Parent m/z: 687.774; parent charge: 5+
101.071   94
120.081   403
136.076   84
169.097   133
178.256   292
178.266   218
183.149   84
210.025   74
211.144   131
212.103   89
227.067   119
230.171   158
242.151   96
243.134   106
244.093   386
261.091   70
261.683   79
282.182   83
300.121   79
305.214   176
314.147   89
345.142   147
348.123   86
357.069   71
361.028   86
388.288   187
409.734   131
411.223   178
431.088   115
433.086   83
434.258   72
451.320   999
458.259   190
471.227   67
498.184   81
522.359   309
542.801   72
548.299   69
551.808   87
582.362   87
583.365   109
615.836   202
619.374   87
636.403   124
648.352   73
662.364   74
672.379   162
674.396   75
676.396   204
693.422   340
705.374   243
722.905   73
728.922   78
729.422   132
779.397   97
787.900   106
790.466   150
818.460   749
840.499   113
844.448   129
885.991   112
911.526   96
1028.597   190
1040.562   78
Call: DQTPGK(+304.21)GTLEDQIIQANPALEAFGNAK(+304.21) (confidence 90%)
Mods: a TMTpro tag on K6 and a TMTpro tag on K27
Matched intensity: 45%
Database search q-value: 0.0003
Source protein: Myosin-7 (Myh7, Q91Z83)
Taxon: Mus musculus
Observed mass: 3433.834 Da
Residues the ladder does not order: D1-Q2, P4-Q12, I14-L20
Ions assigned: 101.071 -> Q immonium, 120.081 -> F immonium, 227.067 -> b(2)-17, 244.093 -> b(2), 261.683 -> y(2)(2+), 282.182 -> internal PAL, 305.214 -> cleaved tag, 314.147 -> internal QAN, 345.142 -> b(3), 411.223 -> internal PALE, 451.320 -> y(1), 522.359 -> y(2), 619.374 -> y(3)-17, 636.403 -> y(3), 676.396 -> y(4)-17, 693.422 -> y(4), 779.397 -> b(12)-17(2+), 787.900 -> b(12)(2+), 840.499 -> y(5), 844.448 -> b(13)(2+), 911.526 -> y(6), 1040.562 -> y(7)

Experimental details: Organism: Mus musculus. Conditions of this sample: material: heart. The protein sample was treated with trypsin for digestion. The spectra come from Orbitrap Fusion Lumos, and fragmentation was by HCD.